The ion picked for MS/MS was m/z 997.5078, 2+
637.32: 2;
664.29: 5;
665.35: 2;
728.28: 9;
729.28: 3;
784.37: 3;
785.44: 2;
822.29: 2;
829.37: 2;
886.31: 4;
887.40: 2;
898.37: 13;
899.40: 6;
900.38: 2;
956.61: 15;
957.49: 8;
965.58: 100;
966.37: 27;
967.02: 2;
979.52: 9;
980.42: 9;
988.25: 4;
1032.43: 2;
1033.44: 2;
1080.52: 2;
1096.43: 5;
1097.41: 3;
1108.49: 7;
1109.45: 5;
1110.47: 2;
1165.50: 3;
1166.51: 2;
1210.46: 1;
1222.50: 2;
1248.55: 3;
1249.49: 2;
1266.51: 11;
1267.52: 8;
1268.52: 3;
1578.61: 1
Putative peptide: VR(+10.01)EEIFNPLGTPSQNM(+15.99)K(+8.01) (confidence 90%)
Modified residues: a heavy SILAC label on R2, oxidation on M16 and a heavy SILAC label on K17 | Calculated mass: 1993.0058 Da | Mass error: -2.4 ppm | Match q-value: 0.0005 | From protein: Interferon-induced GTP-binding protein Mx2 (MX2, P20592) | Residues: 592-608 | Organism: Homo sapiens | Measured neutral mass: 1993.001 Da | Residues the ladder does not order: V1-F6, P8-L9, P12-K17
Ion assignments:
mz,ion
728.28,y6
729.28,y6 isotope
784.37,b6
785.44,b6 isotope
829.37,y7
886.31,y8
887.40,y8 isotope
898.37,b7
899.40,b7 isotope
1096.43,y10
1097.41,y10 isotope
1108.49,b9
1109.45,b9 isotope
1165.50,b10
1166.51,b10 isotope
1248.55,b11-H2O
1266.51,b11
1267.52,b11 isotope

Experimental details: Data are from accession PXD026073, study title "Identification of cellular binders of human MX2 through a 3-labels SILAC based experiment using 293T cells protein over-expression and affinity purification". The analysed material came from Homo sapiens. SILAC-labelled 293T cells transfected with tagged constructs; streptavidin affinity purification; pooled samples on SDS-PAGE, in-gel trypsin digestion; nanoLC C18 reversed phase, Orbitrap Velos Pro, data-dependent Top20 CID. Sample details: strain: 293T; material: cell lysate; extract: streptavidin affinity purification. Proteins were digested with trypsin. The mass spectrometer used for acquisition was LTQ Orbitrap Velos. Low-resolution MS/MS; allow 0.5 m/z on fragment masses.